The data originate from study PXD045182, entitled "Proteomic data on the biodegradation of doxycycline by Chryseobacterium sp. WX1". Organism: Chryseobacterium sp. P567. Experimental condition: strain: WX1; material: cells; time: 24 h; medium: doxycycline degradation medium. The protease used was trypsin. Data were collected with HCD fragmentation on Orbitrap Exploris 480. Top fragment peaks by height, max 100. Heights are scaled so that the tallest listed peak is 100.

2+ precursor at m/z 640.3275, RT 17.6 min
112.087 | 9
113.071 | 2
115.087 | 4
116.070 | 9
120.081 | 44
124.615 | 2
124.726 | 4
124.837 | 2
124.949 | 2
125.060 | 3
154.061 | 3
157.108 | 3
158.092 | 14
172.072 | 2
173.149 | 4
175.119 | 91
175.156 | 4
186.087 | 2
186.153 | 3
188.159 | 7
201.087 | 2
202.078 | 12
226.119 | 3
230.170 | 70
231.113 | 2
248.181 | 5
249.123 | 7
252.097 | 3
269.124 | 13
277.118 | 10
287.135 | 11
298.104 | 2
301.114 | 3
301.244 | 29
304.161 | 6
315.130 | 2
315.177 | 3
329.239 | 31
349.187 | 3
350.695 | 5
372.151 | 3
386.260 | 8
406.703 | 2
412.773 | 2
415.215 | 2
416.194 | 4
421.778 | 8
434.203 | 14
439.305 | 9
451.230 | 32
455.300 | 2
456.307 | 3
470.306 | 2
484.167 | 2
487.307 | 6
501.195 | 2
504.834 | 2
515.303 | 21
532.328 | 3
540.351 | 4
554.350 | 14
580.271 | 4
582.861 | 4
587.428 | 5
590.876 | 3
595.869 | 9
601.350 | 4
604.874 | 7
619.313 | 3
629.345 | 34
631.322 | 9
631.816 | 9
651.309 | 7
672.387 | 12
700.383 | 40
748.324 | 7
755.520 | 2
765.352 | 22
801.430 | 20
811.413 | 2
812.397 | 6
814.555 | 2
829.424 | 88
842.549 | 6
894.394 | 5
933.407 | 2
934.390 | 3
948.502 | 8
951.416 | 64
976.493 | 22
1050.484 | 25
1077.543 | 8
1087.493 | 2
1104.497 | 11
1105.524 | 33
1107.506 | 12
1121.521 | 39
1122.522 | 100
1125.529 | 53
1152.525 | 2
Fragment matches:
imm. R-NH3: 112.087
imm. F: 120.081
y1-H2O: 157.108
y1-NH3: 158.092
y1: 175.119
internal-NA: 186.087
internal-AE: 201.087
whole tag: 230.170
internal-EF-CO: 249.123
internal-EF: 277.118
y2-NH3: 287.135
internal-GEN: 301.114
a1: 301.244
y2: 304.161
internal-ENA: 315.130
b1: 329.239
internal-GENA: 372.151
b2: 386.260
y3-NH3: 434.203
y3: 451.230
a3: 487.307
b3: 515.303
y4: 580.271
a4: 601.350
b4: 629.345
precursor-H2O++: 631.322
precursor-NH3++: 631.816
y5: 651.309
a5: 672.387
b5: 700.383
y6-NH3: 748.324
y6: 765.352
a6: 801.430
b6-H2O: 811.413
b6-NH3: 812.397
b6: 829.424
y7: 894.394
y8-H2O: 933.407
y8-NH3: 934.390
a7: 948.502
y8: 951.416
b7: 976.493
Best candidate: (tmt)-VGENAEFER
ID confidence: 99%
Mods: a TMT 6/10/11-plex tag on the N-terminus
Formula: C52[13C]4H87N14[15N]O19
Cleavages seen: 8 of 8
Termini: one end was not made by the enzyme
Stretches of unproven order: none